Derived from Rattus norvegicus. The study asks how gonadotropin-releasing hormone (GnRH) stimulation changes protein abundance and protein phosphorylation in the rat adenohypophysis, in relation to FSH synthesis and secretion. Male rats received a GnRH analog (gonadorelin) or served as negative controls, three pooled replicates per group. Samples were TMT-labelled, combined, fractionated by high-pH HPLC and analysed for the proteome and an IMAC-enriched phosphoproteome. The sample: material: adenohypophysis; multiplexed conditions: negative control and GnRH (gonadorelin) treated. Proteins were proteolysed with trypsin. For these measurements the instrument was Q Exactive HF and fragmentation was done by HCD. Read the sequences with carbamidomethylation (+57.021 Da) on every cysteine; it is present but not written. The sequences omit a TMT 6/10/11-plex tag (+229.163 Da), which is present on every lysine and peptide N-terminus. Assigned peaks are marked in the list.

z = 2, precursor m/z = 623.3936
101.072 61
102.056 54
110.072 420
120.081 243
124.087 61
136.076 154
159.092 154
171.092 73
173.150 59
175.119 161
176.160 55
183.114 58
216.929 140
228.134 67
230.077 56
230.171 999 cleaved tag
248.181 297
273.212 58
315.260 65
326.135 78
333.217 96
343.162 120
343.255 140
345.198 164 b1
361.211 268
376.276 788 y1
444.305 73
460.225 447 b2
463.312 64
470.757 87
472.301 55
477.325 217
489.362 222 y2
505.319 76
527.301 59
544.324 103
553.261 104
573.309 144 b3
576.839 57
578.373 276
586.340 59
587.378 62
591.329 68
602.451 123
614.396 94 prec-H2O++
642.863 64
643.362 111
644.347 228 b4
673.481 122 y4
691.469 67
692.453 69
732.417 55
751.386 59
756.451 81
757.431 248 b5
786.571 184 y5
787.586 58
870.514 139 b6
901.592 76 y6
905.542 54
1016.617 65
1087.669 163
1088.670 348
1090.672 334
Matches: {"DDIALLK": "55%", "DDLALLK": "40%"}
Mass alone cannot separate the I and L versions.
Measured neutral mass: 1244.773 Da